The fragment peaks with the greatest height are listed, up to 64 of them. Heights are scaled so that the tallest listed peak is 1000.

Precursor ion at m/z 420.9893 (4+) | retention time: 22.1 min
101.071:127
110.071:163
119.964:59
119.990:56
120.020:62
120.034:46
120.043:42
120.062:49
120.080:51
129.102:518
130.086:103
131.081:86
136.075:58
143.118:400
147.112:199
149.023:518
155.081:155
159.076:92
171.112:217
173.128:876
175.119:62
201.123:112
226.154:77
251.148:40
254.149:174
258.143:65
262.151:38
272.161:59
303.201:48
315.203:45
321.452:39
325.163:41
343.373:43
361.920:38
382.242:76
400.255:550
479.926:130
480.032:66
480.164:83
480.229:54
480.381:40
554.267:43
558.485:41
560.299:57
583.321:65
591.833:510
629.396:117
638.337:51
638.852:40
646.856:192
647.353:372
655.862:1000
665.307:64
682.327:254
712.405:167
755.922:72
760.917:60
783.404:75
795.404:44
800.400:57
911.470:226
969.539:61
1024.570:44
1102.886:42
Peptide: VASIQGRPQDTKPGVK
Estimated confidence: near certain
PTMs: none | Formula: C72H125N23O23 | Theoretical neutral mass: 1679.9319 Da | Precursor error: -2.2 ppm | Matched intensity: 69% | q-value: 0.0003 | Protein: RNA-binding protein 33 (RBM33, Q96EV2) | Residues: 949-964 | Species: Homo sapiens
Annotated peaks: imm Q = 101.071; y1-H2O = 129.102; y1-NH3 = 130.086; internal AS-CO = 131.081; a2 = 143.118; y1 = 147.112; internal PG = 155.081; internal AS = 159.076; b2 = 171.112; internal SI-CO = 173.128; internal SI = 201.123; internal KP = 226.154; internal PGV = 254.149; b3 = 258.143; internal ASI = 272.161; y3 = 303.201; y6^2 = 315.203; y4-H2O = 382.242; y4 = 400.255; y11-NH3^2 = 583.321; y11^2 = 591.833; y6 = 629.396; y12-H2O^2 = 646.856; y12-NH3^2 = 647.353; y12^2 = 655.862; b7 = 712.405; y14^2 = 755.922; y9 = 969.539

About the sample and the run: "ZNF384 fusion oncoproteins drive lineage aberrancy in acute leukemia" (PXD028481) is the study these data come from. The biological material was derived from Homo sapiens. The study investigates how ZNF384 fusion oncoproteins drive lineage-ambiguous acute leukemia. Here, RIME (rapid immunoprecipitation mass spectrometry of endogenous proteins) identifies chromatin-bound interaction partners of ZNF384 fusion proteins and wild-type ZNF384 compared with empty-vector controls, in triplicate. Conditions of this sample: extract: RIME chromatin immunoprecipitation. Proteins were cut into peptides with trypsin. Fragmentation by HCD; spectra measured on Q Exactive.